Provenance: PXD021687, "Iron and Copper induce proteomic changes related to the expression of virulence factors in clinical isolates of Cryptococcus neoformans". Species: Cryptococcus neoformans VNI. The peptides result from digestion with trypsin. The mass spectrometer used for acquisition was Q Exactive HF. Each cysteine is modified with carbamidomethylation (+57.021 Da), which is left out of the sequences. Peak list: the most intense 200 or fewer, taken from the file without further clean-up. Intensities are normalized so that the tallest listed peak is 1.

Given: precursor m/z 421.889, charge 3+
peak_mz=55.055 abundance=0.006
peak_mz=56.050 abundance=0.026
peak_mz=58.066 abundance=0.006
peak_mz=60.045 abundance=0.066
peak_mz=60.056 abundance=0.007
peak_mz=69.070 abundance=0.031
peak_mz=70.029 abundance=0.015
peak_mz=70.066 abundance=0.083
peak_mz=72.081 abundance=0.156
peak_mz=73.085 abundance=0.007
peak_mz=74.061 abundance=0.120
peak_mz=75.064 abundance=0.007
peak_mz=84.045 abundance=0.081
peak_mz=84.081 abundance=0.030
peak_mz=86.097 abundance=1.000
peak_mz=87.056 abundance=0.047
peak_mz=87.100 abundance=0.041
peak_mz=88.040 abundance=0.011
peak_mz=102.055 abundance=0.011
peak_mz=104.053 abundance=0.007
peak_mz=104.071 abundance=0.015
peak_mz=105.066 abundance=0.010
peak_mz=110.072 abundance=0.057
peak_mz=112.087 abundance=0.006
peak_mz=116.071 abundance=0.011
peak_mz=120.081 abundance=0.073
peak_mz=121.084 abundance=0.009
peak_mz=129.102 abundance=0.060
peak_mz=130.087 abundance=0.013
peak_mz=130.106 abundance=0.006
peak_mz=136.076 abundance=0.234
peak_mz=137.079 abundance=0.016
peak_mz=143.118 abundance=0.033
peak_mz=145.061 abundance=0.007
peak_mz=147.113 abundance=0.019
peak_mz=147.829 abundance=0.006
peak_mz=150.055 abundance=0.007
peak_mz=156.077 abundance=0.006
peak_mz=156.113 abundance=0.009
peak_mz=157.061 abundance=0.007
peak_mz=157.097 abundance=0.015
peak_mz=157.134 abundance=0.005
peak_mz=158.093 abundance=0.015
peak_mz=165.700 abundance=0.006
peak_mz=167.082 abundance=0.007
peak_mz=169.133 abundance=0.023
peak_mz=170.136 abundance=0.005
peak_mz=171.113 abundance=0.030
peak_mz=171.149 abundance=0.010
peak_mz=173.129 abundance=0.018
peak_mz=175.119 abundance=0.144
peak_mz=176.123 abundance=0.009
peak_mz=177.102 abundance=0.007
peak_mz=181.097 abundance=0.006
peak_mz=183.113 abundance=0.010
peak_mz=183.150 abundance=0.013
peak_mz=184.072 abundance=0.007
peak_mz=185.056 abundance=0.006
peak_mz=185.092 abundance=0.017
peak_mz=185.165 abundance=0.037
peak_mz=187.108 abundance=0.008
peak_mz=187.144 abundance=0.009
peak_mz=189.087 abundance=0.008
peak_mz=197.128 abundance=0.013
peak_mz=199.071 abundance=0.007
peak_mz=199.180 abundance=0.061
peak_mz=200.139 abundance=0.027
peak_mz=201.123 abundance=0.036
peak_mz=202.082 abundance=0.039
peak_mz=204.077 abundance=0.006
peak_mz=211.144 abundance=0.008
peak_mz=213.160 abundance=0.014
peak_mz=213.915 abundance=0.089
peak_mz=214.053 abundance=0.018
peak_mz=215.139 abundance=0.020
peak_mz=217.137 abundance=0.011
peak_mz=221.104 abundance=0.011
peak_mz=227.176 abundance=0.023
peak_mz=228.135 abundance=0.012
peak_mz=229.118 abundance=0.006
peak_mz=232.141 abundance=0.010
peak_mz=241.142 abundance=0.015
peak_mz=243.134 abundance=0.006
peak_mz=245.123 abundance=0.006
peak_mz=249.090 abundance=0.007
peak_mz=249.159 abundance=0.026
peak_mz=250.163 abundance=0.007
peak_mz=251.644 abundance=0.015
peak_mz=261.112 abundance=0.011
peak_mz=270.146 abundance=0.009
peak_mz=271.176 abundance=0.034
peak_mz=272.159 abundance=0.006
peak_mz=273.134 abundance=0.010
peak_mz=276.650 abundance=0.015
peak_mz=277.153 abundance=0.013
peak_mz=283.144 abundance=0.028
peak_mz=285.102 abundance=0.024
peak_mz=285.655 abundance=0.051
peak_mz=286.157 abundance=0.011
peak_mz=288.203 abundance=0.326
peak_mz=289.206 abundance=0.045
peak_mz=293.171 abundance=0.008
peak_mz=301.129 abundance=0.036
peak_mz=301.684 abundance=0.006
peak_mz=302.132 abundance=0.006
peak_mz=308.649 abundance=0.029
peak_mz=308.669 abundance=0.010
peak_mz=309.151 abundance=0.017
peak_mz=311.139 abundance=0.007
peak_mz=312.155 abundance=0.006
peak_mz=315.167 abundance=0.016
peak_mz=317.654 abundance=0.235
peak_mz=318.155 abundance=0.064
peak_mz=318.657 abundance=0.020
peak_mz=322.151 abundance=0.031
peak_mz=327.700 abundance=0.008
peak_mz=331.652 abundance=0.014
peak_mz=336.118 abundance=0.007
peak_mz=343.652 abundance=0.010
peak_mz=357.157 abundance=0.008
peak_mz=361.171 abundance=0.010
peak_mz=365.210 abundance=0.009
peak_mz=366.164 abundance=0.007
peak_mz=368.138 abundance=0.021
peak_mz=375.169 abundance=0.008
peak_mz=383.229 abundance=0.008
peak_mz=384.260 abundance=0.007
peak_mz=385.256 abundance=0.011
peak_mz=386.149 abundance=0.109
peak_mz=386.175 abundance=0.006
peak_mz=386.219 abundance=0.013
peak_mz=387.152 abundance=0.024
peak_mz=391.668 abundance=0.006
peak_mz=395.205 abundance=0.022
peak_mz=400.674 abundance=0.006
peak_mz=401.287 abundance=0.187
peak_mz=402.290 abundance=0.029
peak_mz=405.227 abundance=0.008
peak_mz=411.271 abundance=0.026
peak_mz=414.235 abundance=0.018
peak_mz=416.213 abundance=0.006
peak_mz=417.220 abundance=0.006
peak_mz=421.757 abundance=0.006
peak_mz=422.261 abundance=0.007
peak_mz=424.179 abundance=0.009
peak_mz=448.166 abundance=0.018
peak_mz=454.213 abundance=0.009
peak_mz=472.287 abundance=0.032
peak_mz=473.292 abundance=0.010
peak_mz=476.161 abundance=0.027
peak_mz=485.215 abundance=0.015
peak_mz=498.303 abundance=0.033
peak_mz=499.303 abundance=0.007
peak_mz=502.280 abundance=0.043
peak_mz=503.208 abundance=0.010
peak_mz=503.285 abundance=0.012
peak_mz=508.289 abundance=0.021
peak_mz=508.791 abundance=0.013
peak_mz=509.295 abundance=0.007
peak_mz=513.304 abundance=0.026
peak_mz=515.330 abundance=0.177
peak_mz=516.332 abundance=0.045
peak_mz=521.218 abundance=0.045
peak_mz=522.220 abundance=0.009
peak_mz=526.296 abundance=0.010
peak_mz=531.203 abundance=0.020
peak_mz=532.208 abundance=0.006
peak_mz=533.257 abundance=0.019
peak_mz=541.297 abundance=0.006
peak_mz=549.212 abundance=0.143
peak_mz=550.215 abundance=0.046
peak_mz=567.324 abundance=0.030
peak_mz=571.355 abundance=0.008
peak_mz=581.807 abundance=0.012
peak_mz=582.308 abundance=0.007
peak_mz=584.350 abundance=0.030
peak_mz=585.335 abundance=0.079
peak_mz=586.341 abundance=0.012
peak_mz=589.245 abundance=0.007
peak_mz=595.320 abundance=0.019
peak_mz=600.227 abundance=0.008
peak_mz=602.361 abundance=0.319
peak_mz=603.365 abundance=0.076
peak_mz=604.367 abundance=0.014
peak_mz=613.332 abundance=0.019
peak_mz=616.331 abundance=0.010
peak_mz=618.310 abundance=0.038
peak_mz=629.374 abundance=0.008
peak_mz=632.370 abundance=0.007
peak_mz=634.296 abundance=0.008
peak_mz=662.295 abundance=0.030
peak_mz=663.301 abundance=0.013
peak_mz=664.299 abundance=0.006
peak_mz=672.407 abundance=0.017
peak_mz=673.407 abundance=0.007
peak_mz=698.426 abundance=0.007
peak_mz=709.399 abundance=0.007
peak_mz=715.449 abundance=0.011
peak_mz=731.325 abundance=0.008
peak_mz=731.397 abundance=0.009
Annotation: 60.045 -> imm(S); 74.061 -> a1; 75.064 -> a1 M+1; 86.097 -> imm(L/I); 87.056 -> imm(N); 87.100 -> imm(L/I) M+1; 104.053 -> imm(M); 110.072 -> imm(H); 112.087 -> imm(R-NH3); 136.076 -> imm(Y); 137.079 -> imm(Y) M+1; 158.093 -> y1-NH3; 173.129 -> internal IS-CO; 175.119 -> y1; 176.123 -> y1 M+1; 183.113 -> internal IS-H2O; 184.072 -> internal SN-H2O; 185.092 -> b2-CH4SO; 199.180 -> internal IL-CO; 200.139 -> internal NI-CO; 201.123 -> internal IS; 202.082 -> internal SN; 227.176 -> internal IL; 228.135 -> internal NI; 249.090 -> b2; 249.159 -> internal YI-CO; 250.163 -> internal YI-CO M+1; 271.176 -> y2-NH3; 273.134 -> internal HY-CO; 277.153 -> internal YI; 285.102 -> internal M[+15.9949]H; 288.203 -> y2; 289.206 -> y2 M+1; 293.171 -> y5-NH3 2+; 301.129 -> internal HY; 301.684 -> y5 2+; 302.132 -> internal HY M+1; 315.167 -> internal ISN; 322.151 -> b3-CH4SO; 331.652 -> b5 2+; 366.164 -> b6-H2O 2+; 368.138 -> b3-H2O; 375.169 -> b6 2+; 384.260 -> y3-NH3; 386.149 -> b3; 387.152 -> b3 M+1; 401.287 -> y3; 402.290 -> y3 M+1; 416.213 -> p-NH3 3+; 448.166 -> internal M[+15.9949]HY; 485.215 -> b4-CH4SO; 498.303 -> y4-NH3; 499.303 -> y4-NH3 M+1; 508.289 -> y8 2+; 508.791 -> y8 2+ M+1; 509.295 -> y8 2+ M+2; 515.330 -> y4; 516.332 -> y4 M+1; 521.218 -> a4; 522.220 -> a4 M+1; 531.203 -> b4-H2O; 532.208 -> b4-H2O M+1; 549.212 -> b4; 550.215 -> b4 M+1; 581.807 -> y9 2+; 582.308 -> y9 2+ M+1; 584.350 -> y5-H2O; 585.335 -> y5-NH3; 586.341 -> y5-NH3 M+1; 602.361 -> y5; 603.365 -> y5 M+1; 604.367 -> y5 M+2; 634.296 -> a5; 662.295 -> b5; 663.301 -> b5 M+1; 664.299 -> b5 M+2; 715.449 -> y6
Proposed peptide: TM[+15.9949]HYISNILR, 99%
Modifications: oxidation on M2 | Formula: C55H90N16O16S | Calculated monoisotopic mass: 1262.6441 Da